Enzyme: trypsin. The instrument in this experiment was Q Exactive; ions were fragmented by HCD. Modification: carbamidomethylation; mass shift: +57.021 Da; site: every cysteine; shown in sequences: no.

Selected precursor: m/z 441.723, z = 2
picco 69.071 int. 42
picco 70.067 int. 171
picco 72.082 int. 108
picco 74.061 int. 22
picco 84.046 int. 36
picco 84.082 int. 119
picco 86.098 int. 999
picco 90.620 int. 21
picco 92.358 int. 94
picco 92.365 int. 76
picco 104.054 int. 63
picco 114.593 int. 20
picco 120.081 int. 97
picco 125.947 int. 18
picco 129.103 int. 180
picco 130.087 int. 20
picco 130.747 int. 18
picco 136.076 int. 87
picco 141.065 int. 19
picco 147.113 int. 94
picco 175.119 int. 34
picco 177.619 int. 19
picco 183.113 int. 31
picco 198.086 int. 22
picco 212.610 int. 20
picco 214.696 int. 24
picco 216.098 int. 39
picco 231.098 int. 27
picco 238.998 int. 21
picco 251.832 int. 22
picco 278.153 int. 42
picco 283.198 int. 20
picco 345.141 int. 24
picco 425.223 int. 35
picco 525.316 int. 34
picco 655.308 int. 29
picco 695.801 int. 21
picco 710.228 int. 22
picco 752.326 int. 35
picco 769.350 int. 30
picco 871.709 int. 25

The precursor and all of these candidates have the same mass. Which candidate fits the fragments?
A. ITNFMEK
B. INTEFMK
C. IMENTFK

It is B, INTEFMK. Totals of matched b and y ions: 2 for A, 5 for B and 2 for C.

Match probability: 98%
Peak assignments:
ion	m/z
L/I immonium	86.098
y1-18	129.103
K-17 immonium	84.082
F immonium	120.081
y1	147.113
M immonium	104.054
y2	278.153
int(NT)	216.098
E-18 immonium	84.046
y6-17	752.326
y3	425.223
y6	769.350
y5	655.308
int(TE)	231.098
int(NTE)	345.141
int(NT-18)	198.086
y1-17	130.087